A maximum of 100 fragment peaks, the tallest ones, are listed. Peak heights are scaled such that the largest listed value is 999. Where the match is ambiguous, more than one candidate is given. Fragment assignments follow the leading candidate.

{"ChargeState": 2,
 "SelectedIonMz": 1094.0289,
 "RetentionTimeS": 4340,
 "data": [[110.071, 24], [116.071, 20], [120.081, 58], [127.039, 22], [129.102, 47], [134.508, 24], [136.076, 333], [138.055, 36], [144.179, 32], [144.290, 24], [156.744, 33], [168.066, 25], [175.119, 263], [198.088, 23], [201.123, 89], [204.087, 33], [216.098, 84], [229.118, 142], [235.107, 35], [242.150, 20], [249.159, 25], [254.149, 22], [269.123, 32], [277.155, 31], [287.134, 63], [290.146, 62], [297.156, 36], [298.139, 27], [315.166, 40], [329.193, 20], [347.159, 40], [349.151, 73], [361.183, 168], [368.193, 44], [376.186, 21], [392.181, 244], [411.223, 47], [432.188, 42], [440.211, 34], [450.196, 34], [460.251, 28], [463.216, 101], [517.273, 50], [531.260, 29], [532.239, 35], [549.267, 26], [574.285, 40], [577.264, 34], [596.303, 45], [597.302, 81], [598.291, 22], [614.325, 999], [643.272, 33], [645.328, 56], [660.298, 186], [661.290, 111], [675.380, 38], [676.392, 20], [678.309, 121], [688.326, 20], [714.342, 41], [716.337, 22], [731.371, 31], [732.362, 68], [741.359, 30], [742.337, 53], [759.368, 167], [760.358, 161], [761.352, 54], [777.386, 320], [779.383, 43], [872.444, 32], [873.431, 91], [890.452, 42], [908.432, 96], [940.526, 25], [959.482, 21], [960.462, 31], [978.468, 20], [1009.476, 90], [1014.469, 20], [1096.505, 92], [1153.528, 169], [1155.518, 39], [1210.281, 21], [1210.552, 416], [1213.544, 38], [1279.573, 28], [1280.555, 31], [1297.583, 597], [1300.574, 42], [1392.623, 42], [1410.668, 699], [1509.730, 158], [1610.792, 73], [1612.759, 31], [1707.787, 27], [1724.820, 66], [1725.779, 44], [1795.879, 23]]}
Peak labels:
mz,ion
175.119,y1 +R
290.146,y2 +D
361.183,y3 +A
460.251,y4 +V
517.273,y5 +G
614.325,y6 +P
908.432,y8 +M(+15.99)F
1009.476,y9 +T
1096.505,y10 +S
1153.528,y11 +G
1210.552,y12 +G
1297.583,y13 +S
1410.668,y14 +L
1509.730,y15 +V
1610.792,y16 +T
1724.820,y17 +N
1795.879,y18 +A
229.118,b2 +DL
392.181,b3 +Y
463.216,b4 +A
577.264,b5 +N
678.309,b6 +T
597.302,y6-17
1279.573,y13-18
1280.555,y13-17
1707.787,y17-17
660.298,b6-18
759.368,b7-18
760.358,b7-17
872.444,b8-18
873.431,b8-17
959.482,b9-18
960.462,b9-17
201.123,a2
549.267,a5
198.088,int NT-18
216.098,int NT
235.107,int YA
249.159,int LY-28
254.149,int PGV
269.123,int ANT-18
277.155,int LY
287.134,int ANT
297.156,int NTV-18
315.166,int NTV
349.151,int YAN
440.211,int PGVAD
450.196,int YANT
120.081,imm(F)
136.076,imm(Y)
Putative peptide: DLYANTVLSGGSTM(+15.99)FPGVADR, near certain, 99%
Elemental formula: C94H147N25O33S; Mass error: +5.4 ppm; Explained intensity: 76%; Measured neutral mass: 2186.043 Da; Stretches of unproven order: D1-L2, M14-F15

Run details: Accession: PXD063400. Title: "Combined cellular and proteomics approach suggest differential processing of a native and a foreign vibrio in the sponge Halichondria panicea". Experimental condition: organism: Halichondria panicea; material: dissociated sponge cells. Digested with trypsin. Instrument: Q Exactive Plus; fragmentation: HCD.